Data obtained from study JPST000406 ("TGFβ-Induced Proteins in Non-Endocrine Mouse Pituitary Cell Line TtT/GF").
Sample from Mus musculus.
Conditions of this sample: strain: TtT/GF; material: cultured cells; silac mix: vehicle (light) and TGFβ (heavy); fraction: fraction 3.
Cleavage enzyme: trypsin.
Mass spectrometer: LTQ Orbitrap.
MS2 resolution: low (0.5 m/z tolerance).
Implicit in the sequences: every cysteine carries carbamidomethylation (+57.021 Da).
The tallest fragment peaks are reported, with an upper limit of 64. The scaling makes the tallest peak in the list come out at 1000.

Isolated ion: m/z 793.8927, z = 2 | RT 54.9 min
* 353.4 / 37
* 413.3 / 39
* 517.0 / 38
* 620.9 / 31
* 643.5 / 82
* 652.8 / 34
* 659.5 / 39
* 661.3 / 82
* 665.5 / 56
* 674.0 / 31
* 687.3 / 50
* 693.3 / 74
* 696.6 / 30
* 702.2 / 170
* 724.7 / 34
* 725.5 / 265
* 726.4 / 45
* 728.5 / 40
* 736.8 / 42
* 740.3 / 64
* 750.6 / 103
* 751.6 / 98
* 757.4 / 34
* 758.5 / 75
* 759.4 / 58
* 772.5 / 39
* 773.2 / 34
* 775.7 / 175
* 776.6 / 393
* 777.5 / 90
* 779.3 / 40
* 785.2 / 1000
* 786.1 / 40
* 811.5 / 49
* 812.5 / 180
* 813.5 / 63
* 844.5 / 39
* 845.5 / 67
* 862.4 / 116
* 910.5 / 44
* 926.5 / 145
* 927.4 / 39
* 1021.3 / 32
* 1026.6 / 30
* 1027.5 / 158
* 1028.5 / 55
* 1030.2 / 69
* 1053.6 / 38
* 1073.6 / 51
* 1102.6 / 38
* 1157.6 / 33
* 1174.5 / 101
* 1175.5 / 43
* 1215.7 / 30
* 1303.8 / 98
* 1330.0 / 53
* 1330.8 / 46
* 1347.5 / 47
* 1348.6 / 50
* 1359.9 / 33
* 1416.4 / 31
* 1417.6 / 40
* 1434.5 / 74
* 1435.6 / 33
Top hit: ALVEFTNSPDCLSK[Label:13C(6)] (99%)
Mods: a heavy SILAC label on K14 | Molecular formula: C62[13C]6H109N17O24S | Mass error: -2.8 ppm | Bond coverage: 9 of 13 | Protein: Exportin-7 (Xpo7, Q9EPK7) | Organism: Mus musculus
Matched peaks:
353.4: y3
413.3: b4
643.5: b6-H2O or y11-H2O^2+
661.3: b6
702.2: y12^2+
725.5: y6
726.4: y6 13C
757.4: b7-H2O
775.7: b7
785.2: p-H2O^2+
812.5: y7
813.5: y7 13C
844.5: b8-H2O
845.5: b8-NH3
862.4: b8
926.5: y8
927.4: y8 13C
1027.5: y9
1028.5: y9 13C
1157.6: y10-NH3
1174.5: y10
1175.5: y10 13C
1303.8: y11
1347.5: b12
1417.6: b13-NH3